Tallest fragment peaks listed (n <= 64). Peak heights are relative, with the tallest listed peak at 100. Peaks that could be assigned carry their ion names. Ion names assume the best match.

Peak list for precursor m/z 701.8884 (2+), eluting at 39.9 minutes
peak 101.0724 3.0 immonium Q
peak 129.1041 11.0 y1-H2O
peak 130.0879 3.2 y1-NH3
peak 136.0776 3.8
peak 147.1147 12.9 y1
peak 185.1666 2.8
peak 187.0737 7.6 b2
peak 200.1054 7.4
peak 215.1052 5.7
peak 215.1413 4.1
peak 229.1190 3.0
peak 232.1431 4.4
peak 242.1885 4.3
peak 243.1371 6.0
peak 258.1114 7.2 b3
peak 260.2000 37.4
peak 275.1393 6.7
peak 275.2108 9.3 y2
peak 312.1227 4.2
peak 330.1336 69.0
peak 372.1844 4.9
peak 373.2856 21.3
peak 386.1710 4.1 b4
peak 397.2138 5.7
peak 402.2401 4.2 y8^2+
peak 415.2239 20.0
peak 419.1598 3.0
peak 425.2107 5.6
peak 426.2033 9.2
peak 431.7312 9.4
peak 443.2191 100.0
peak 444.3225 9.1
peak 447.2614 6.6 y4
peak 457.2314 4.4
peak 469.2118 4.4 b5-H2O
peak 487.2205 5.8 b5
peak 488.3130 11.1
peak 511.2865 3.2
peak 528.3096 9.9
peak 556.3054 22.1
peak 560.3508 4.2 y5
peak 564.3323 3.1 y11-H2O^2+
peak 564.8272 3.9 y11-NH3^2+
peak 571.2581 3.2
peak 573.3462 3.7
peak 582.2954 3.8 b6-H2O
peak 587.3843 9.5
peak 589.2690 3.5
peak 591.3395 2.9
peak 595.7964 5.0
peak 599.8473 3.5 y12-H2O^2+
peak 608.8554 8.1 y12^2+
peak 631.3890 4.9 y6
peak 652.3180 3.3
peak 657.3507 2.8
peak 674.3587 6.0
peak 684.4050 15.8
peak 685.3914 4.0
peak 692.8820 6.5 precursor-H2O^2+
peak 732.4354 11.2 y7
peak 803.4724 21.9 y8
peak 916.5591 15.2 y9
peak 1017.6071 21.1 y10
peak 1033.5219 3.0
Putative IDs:
- ADAQTLATALGDKK - 99%
Modifications: none
Elemental formula: C59H103N17O22
Explained intensity: 29%
Cleavages seen: 11 of 13
Order taken from the database: A1-D2, G11-D12

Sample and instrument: The peptides result from digestion with trypsin. Instrument: Q Exactive HF-X, HCD.